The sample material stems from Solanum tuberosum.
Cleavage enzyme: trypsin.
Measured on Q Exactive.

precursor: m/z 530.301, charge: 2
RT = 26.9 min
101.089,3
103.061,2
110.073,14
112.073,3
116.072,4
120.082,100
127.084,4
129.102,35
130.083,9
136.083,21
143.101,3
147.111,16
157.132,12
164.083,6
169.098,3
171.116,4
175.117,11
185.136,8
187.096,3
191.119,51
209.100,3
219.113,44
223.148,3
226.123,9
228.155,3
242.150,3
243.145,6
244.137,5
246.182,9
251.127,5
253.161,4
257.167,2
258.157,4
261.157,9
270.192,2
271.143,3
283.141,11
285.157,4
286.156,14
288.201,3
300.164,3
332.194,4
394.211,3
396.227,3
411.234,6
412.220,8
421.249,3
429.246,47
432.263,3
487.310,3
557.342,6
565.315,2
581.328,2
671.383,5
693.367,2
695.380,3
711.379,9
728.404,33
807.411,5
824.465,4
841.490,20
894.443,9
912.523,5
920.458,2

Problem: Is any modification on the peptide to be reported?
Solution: Negative.

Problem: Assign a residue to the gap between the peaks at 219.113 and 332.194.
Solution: The peaks are 113.081 apart, matching leucine or isoleucine (L/I) with residue mass 113.084.

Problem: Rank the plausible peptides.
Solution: FALGNKPANK
Certainty: 99%

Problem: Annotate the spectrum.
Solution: 120.082 (imm F); 129.102 (y1-H2O); 147.111 (y1); 169.098 (PA internal); 191.119 (a2); 219.113 (b2); 242.150 (ALG internal); 243.145 (y2-H2O); 261.157 (y2); 283.141 (PAN internal); 285.157 (LGN internal); 332.194 (b3); 411.234 (y4-H2O); 412.220 (y4-NH3); 421.249 (y8++); 429.246 (y4); 557.342 (y5); 671.383 (y6); 711.379 (b7-NH3); 728.404 (b7); 824.465 (y8-NH3); 841.490 (y8); 912.523 (y9)